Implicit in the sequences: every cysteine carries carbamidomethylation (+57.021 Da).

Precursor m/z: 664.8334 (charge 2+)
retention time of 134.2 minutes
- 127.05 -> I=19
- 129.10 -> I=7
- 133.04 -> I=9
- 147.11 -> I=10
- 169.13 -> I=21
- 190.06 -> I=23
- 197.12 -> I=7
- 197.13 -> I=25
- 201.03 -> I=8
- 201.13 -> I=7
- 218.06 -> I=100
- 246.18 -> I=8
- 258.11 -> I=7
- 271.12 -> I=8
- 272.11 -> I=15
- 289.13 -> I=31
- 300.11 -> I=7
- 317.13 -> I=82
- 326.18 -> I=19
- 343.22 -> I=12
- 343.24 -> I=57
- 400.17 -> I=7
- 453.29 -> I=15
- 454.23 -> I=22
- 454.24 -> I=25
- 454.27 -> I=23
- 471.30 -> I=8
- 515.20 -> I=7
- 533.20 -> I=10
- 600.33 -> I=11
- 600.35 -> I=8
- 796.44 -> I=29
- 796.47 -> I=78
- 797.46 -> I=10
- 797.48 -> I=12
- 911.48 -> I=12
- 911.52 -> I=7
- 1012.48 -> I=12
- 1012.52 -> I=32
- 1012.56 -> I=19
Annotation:
147.11,y1 +K
246.18,y2 +V
343.24,y3 +P
471.30,y4 +Q
600.33,y5 +E
796.47,y7 +PV
911.48,y8 +D
1012.52,y9 +T
218.06,b2 +CG
317.13,b3 +V
533.20,b5 +TD
129.10,y1-H2O
453.29,y4-H2O
454.27,y4-NH3
400.17,b4-H2O
515.20,b5-H2O
133.04,a1
190.06,a2
289.13,a3
169.13,internal-PV-CO
197.13,internal-PV
201.13,internal-VT
258.11,internal-EQ
326.18,internal-PVE
454.23,internal-PVEQ
797.48,y7 M+1
Proposed peptides:
1. CGVTDPVEQPVK (confident)
PTMs: only the fixed ones | Formula: C56H93N15O20S | Error: +6.1 ppm | Explained intensity: 78% | Cleavages seen: 9 of 11 | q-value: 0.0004 | Order taken from the database: C1-G2, P6-V7

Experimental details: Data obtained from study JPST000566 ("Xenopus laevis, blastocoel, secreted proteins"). Origin (species): Xenopus laevis. Digestion: trypsin.